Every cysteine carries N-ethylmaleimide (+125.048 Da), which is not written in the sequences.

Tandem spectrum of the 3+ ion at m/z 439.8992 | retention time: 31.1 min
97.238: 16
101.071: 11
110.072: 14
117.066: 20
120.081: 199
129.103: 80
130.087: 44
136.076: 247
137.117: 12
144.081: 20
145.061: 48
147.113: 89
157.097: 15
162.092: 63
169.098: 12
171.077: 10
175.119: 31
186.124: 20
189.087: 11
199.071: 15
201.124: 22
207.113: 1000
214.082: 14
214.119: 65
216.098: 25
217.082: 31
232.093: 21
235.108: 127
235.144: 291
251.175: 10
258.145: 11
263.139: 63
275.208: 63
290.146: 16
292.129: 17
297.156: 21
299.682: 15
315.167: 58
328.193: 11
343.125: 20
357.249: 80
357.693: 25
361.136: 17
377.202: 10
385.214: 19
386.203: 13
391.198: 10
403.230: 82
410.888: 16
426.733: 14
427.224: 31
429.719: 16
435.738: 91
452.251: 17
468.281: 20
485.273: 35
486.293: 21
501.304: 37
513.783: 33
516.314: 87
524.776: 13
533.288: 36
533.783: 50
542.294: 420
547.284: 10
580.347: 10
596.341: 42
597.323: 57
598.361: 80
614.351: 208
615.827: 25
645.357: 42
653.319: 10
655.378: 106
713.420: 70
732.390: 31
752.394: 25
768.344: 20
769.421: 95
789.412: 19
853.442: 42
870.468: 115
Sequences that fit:
  SFGGVTNGPPEKK (0.99)
Mods: none
Explained intensity: 62%
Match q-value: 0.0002
Precursor neutral mass: 1316.676 Da
Peak assignments: {"y1+": 147.113, "y2+": 275.208, "y4+": 501.304, "y5+": 598.361, "y5++": 299.682, "y6+": 655.378, "y6++": 328.193, "y7+": 769.421, "y7++": 385.214, "y8+": 870.468, "y8++": 435.738, "y9++": 485.273, "y10++": 513.783, "y11++": 542.294, "y12++": 615.827, "y12+++": 410.888, "b2+": 235.108, "b3+": 292.129, "y1-H2O+": 129.103, "y1-NH3+": 130.087, "y5-H2O+": 580.347, "y7-NH3+": 752.394, "y8-NH3+": 853.442, "y8-H2O++": 426.733, "y8-NH3++": 427.224, "y11-H2O++": 533.288, "y11-NH3++": 533.783, "a2+": 207.113, "int GV": 157.097, "int VT": 201.124, "int GGV": 214.119, "int TN": 216.098, "int EK": 258.145, "int VTN-H2O": 297.156, "int VTN": 315.167, "int PPEK": 452.251, "Imm-F": 120.081}
Likely also present: YVQEPIK, charge 2, m/z 438.75; its peaks: b2+ 263.139, y3+ 357.249, b3+ 391.198, y4+ 486.293, y5+ 614.351, y6+ 713.420

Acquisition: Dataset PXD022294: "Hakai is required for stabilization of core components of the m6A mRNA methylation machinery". Organism(s): Drosophila melanogaster. Sample conditions: strain: S2R+; material: cells; silac mix: Hakai knockdown (heavy) vs lacZ control knockdown (light), forward. Digestion was done with trypsin. Instrument: Q Exactive Plus (fragmentation by HCD).